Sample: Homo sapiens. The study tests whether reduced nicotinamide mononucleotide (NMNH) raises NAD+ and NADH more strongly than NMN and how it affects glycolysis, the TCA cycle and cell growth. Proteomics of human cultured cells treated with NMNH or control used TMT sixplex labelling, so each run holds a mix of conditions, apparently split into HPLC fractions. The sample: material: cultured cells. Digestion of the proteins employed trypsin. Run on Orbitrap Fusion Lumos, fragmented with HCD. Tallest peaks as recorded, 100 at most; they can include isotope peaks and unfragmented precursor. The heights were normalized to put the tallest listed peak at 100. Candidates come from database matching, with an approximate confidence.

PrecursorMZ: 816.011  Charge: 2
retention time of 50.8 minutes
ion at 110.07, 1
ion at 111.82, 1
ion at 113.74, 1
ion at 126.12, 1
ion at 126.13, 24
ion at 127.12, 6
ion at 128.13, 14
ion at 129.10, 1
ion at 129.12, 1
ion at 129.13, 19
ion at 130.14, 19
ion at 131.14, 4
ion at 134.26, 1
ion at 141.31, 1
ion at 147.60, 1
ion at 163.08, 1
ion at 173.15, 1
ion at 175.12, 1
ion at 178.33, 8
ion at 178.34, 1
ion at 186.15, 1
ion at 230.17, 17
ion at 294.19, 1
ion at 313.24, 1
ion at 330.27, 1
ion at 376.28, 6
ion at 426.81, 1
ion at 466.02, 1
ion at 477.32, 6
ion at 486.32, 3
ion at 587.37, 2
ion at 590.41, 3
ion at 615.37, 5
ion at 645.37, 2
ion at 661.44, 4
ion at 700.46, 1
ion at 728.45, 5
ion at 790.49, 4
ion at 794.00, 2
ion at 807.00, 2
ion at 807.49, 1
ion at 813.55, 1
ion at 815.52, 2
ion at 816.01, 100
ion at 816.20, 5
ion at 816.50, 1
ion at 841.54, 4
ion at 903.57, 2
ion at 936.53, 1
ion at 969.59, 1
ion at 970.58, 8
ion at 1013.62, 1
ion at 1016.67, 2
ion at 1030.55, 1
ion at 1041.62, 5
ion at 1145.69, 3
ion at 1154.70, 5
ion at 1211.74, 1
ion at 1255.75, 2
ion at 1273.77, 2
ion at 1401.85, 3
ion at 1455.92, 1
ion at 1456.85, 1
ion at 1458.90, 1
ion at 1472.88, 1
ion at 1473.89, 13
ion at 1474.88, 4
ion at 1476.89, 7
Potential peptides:
  K(+229.16)QELLEALTK(+229.16): 0.90
  (+229.16)-KQELLEALTK(+229.16): 0.10
Calculated mass: 1630.0071 Da; Matched intensity: 80%; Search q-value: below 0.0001; From protein: X-ray repair cross-complementing protein 6 (XRCC6, P12956); Position in protein: 596-605; Organism: Homo sapiens; Order not fixed by the main ion series: none
Peak assignments, assuming the first:
m/z 126.12: tag reporter
m/z 126.13: tag reporter
m/z 127.12: tag reporter
m/z 128.13: tag reporter
m/z 129.13: tag reporter
m/z 130.14: tag reporter
m/z 131.14: tag reporter
m/z 230.17: whole tag
m/z 330.27: a1
m/z 376.28: y1
m/z 477.32: y2
m/z 486.32: b2
m/z 587.37: a3
m/z 590.41: y3
m/z 615.37: b3
m/z 661.44: y4
m/z 700.46: a4
m/z 728.45: b4
m/z 790.49: y5
m/z 807.00: parent-H2O²⁺
m/z 816.01: parent²⁺
m/z 841.54: b5
m/z 903.57: y6
m/z 970.58: b6
m/z 1013.62: a7
m/z 1016.67: y7
m/z 1041.62: b7
m/z 1145.69: y8
m/z 1154.70: b8
m/z 1255.75: b9
m/z 1273.77: y9